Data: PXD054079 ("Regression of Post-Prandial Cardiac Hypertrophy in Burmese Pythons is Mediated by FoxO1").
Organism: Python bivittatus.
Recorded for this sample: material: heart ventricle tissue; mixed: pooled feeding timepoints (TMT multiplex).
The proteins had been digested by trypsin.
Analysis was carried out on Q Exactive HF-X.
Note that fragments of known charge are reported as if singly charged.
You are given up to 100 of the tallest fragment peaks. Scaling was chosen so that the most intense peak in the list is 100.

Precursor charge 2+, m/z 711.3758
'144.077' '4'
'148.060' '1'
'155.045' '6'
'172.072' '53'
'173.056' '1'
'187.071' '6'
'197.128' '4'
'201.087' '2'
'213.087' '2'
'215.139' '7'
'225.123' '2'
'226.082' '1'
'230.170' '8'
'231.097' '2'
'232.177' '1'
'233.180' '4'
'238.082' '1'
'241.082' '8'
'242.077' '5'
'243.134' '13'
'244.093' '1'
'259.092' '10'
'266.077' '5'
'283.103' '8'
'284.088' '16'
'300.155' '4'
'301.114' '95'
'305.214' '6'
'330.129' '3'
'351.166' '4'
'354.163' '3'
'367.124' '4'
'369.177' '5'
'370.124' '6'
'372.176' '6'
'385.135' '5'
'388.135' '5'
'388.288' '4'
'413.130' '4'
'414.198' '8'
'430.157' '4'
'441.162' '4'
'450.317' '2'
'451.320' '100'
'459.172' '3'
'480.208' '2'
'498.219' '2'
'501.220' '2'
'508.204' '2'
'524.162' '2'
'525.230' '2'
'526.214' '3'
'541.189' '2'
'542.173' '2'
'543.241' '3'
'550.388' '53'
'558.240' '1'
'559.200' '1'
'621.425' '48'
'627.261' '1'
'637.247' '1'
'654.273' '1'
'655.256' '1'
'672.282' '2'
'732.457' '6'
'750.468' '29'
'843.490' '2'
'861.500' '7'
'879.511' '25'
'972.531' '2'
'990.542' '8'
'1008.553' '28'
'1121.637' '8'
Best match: NGEIEEEAVK[TMTpro]
Estimated confidence: high
Other candidates: none
Modifications: a TMTpro tag on K10
Error: +0.0 ppm
Bonds covered: 8 of 9
Protein: ATP-dependent 6-phosphofructokinase (PFKP, A0A9F2PLJ8)
Residues: 141-150
Taxon: Python bivittatus
Observed mass: 1420.737 Da
Stretches of unproven order: N1-G2
Fragment assignments: 144.077 -> a2, 155.045 -> b2-NH3, 172.072 -> b2, 187.071 -> int. GE, 201.087 -> int. EA, 215.139 -> int. EI-CO, 225.123 -> int. EI-H2O, 231.097 -> int. EE-CO, 241.082 -> int. EE-H2O, 243.134 -> int. EI, 259.092 -> int. EE, 283.103 -> b3-H2O, 284.088 -> b3-NH3, 300.155 -> int. GEI, 301.114 -> b3, 305.214 -> whole tag, 330.129 -> int. EEA, 354.163 -> int. EIE-H2O, 370.124 -> int. EEE-H2O, 372.176 -> int. EIE, 388.135 -> int. EEE, 414.198 -> b4, 451.320 -> y1, 459.172 -> int. EEEA, 501.220 -> int. EIEE, 525.230 -> b5-H2O, 526.214 -> b5-NH3, 543.241 -> b5, 550.388 -> y2, 621.425 -> y3, 654.273 -> b6-H2O, 655.256 -> b6-NH3, 672.282 -> b6, 732.457 -> y4-H2O, 750.468 -> y4, 861.500 -> y5-H2O, 879.511 -> y5, 990.542 -> y6-H2O, 1008.553 -> y6, 1121.637 -> y7